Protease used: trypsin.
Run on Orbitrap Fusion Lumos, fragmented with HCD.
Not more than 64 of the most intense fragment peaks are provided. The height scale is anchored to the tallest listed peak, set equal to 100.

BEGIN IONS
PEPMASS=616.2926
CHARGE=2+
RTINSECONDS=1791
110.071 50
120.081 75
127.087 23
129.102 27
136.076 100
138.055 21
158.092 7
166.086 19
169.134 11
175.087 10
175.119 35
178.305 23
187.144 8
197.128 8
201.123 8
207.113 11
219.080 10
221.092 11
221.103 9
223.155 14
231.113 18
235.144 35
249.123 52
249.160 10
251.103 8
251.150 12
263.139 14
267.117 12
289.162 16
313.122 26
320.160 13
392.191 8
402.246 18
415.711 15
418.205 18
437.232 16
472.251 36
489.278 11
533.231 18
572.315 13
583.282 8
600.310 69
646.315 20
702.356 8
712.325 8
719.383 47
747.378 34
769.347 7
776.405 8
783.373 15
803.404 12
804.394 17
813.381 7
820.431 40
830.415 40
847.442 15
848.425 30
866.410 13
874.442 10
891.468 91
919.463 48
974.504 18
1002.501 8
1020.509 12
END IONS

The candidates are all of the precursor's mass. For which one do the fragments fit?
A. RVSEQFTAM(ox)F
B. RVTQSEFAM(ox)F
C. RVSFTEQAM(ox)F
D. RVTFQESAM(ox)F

A
Per candidate, the matched b and y ions number 7 for A, 5 for B, 4 for C and 4 for D.

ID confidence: very strong
Peak assignments: a_8 at 891.468, immonium F at 120.081, b_5 at 600.310, y_2-CH4SO at 249.123, b_8 at 919.463, a_6 at 719.383, a_7 at 820.431, b_7-H2O at 830.415, b_4 at 472.251, b_6 at 747.378, b_7 at 848.425, y_2 at 313.122, y_1 at 166.086, b_7-H2O^2 at 415.711, a_5 at 572.315, y_3-CH4SO at 320.160, b_9-CH4SO at 1002.501, b_5-NH3 at 583.282